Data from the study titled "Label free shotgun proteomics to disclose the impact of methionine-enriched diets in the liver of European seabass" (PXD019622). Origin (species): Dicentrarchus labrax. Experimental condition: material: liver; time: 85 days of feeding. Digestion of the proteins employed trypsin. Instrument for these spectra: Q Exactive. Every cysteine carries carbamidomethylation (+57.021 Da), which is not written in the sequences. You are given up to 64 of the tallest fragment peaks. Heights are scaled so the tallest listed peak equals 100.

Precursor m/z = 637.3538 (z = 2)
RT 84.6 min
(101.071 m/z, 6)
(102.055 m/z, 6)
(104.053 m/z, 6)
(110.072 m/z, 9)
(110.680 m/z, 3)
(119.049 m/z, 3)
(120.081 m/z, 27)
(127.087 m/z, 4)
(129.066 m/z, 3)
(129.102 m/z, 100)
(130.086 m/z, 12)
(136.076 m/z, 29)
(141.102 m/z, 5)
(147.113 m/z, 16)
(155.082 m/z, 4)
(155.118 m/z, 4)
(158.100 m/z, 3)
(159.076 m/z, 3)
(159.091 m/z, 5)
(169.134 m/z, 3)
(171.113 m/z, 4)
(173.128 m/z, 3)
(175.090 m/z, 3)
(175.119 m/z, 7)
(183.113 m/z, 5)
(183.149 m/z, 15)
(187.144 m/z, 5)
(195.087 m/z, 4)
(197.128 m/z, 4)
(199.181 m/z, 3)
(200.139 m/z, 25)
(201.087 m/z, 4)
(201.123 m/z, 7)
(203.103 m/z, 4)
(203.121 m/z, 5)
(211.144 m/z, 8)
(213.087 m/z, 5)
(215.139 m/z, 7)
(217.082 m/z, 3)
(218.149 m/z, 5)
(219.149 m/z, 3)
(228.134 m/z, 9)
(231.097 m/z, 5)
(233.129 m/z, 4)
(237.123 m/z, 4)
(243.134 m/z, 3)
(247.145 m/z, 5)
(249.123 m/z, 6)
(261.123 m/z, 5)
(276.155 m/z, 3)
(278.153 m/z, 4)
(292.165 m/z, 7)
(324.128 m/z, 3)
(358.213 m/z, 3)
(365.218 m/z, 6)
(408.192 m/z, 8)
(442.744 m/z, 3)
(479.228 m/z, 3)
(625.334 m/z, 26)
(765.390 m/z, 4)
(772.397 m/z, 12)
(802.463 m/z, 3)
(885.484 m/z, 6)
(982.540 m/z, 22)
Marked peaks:
- y1 +K, 147.113
- y2 +A, 218.149
- y3 +F, 365.218
- y5 +PY, 625.334
- y6 +F, 772.397
- y7 +L, 885.484
- y8 +P, 982.540
- b2 +YK, 292.165
- y1-H2O, 129.102
- y1-NH3, 130.086
- y2-H2O, 200.139
- y2-NH3, 201.123
- internal PLF, 358.213
- internal FPY, 408.192
- internal PYFA, 479.228
- internal PLFPYF, 765.390
- immonium F, 120.081
- immonium Y, 136.076
Sequences that fit:
- YKPLFPYFAK (secure)
PTMs: none; Molecular formula: C67H92N12O13; Monoisotopic mass: 1272.6907 Da; Matched intensity: 59%; Backbone bonds with an ion: 7 of 9; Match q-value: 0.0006; Observed mass: 1272.693 Da; Residues whose order the peaks leave open: Y1-K2, P6-Y7